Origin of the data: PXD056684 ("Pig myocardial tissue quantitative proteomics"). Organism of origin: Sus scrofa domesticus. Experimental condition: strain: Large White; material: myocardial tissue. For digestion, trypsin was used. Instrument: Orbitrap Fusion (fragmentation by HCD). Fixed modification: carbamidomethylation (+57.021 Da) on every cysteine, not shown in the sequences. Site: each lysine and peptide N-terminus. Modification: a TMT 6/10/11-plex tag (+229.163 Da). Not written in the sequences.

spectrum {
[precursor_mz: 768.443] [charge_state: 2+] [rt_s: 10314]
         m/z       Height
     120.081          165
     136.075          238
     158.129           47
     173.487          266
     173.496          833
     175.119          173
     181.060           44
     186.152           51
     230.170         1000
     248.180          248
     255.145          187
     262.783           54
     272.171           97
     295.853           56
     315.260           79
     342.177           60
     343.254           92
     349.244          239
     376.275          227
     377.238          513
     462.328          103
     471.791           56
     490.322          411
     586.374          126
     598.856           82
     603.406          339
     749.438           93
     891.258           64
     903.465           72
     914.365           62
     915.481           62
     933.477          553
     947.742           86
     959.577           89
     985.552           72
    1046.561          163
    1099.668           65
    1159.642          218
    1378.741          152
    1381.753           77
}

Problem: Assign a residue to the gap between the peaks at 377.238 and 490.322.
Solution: A gap of 113.084 fits leucine or isoleucine (L/I), residue mass 113.084.

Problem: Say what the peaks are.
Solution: 175.119 -> y1 +R; 272.171 -> y2 +P; 933.477 -> y9; 1046.561 -> y10 +L; 1159.642 -> y11 +I; 377.238 -> b1 +F; 490.322 -> b2 +I; 603.406 -> b3 +L; 959.577 -> b7; 255.145 -> y2-NH3; 342.177 -> y3-NH3; 349.244 -> a1; 462.328 -> a2; 120.081 -> immonium F; 230.170 -> whole tag

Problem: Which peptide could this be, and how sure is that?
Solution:
1. FILPSTAFASPR (high)

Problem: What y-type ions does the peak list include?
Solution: y1, y2, y9, y10 and y11.

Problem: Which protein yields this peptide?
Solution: Platelet glycoprotein 4 (CD36, A0A0B8RW07), residues 293 to 304.